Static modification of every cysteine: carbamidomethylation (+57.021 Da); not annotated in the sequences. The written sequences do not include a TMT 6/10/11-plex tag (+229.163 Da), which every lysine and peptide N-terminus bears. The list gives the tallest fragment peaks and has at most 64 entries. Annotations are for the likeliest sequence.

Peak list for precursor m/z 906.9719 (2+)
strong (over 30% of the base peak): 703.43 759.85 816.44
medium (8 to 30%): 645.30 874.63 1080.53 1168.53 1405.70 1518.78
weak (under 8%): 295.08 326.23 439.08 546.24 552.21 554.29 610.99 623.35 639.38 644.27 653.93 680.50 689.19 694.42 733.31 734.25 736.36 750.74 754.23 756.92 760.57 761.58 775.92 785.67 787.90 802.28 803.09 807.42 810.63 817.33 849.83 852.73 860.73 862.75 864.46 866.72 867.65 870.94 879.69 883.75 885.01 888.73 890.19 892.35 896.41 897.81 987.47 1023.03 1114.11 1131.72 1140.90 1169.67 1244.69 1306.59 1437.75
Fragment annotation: 645.30 [b4+] | 1168.53 [y11+] | 1080.53 [b9+] | 1518.78 [b13+] | 1405.70 [b12+] | 733.31 [y6+] | 896.41 [b7+] | 897.81 [prec-H2O++] | 295.08 [y2+] | 734.25 [y6+ iso1] | 1169.67 [y11+ iso1]
Plausible peptides:
1) TGPCPPGPSPEVIIY 90%
Molecular formula: C80[13C]4H130N17[15N]O24S | Error: -2.1 ppm | Matched intensity: 23% | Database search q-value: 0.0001 | Termini: one end was not made by the enzyme | Stretches of unproven order: T1-C4, P5-G7, P8-S9, P10-V12, I14-Y15

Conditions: Organism(s): Rattus norvegicus. Digestion protease: trypsin. The measurements used Orbitrap Fusion Lumos as the mass spectrometer and CID for fragmentation. MS2 resolution: low (0.5 m/z tolerance).